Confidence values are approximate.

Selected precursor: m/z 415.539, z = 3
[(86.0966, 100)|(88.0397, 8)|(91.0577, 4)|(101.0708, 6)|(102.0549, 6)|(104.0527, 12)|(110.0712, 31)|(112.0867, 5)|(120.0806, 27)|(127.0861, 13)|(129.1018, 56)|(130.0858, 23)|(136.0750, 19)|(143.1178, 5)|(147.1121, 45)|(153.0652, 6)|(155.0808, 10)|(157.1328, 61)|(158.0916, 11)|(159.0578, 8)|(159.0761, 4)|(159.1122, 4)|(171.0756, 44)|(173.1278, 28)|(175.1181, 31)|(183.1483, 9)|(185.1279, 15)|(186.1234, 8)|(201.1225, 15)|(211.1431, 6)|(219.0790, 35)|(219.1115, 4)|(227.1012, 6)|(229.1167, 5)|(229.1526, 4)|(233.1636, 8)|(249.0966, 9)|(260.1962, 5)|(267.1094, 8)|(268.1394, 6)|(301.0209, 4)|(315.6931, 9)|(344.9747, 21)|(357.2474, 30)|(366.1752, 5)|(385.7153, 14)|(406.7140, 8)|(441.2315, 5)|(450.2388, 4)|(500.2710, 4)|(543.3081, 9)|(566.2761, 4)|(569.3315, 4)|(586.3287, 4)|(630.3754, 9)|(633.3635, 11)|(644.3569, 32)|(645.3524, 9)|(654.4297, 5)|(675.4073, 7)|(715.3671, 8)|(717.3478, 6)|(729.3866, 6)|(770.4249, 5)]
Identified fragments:
ion	m/z
a1+	88.04
imm. E	102.05
imm. M	104.05
imm. H	110.07
imm. F	120.08
y1-H2O+	129.10
y1-NH3+	130.09
y1+	147.11
a2+	219.08
int(VEH)	366.18
y7++	385.72
y8-H2O++	441.23
y8++	450.24
y6+	633.36
y7+	770.42
Candidates:
  DMVEHGPFGKK (90%)
Monoisotopic mass: 1243.6019 Da; Matched intensity: 31%; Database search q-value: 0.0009; Taxon: Nitrospira moscoviensis; Observed mass: 1243.595 Da; Residues the ladder does not order: D1-V3, G6-K10

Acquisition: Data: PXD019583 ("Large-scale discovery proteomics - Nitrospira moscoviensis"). The sample was sourced from Nitrospira moscoviensis. Recorded for this sample: run type: fraction series; strain: M-1; genome: NZ_CP011801.1; material: cells; medium: NOB mineral salts medium with nitrite; setting: membrane bioreactor, steady state; extract: soluble protein fraction, high pH reversed-phase fractionated; fraction: high pH fraction 3. Digestion was done with trypsin. Instrument for these spectra: Q Exactive.